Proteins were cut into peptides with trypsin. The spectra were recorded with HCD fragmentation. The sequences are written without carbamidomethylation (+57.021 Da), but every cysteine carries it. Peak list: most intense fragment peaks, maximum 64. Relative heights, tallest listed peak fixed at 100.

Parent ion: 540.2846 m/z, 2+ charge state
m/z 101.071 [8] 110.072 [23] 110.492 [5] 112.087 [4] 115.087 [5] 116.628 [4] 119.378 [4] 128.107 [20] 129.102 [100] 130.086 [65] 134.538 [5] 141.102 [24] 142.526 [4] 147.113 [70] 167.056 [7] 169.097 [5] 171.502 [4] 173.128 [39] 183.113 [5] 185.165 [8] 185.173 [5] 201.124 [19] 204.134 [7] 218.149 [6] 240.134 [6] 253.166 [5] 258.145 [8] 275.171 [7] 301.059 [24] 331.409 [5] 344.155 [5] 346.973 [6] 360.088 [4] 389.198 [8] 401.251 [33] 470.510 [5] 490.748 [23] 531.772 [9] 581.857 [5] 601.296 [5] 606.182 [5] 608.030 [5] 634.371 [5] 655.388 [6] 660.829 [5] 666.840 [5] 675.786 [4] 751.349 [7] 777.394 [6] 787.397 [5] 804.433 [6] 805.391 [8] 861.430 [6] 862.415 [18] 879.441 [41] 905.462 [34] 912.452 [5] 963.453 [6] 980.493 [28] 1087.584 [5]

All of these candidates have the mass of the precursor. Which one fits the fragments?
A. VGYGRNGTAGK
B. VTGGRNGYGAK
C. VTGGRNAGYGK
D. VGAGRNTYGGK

Selected: B, VTGGRNGYGAK. How many b and y ions does each candidate match? 6 for A, 10 for B, 7 for C and 4 for D.

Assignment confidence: very strong
Interpreted peaks:
y1: 147.11
y2: 218.15
y3: 275.17
y9: 879.44
y10: 980.49
y10++: 490.75
b2: 201.12
b3: 258.15
b8: 805.39
b9: 862.42
y1-H2O: 129.10
y1-NH3: 130.09
y10-NH3: 963.45
b2-H2O: 183.11
b3-H2O: 240.13
a2: 173.13
a8: 777.39
p-NH3++: 531.77
imm. R-NH3: 112.09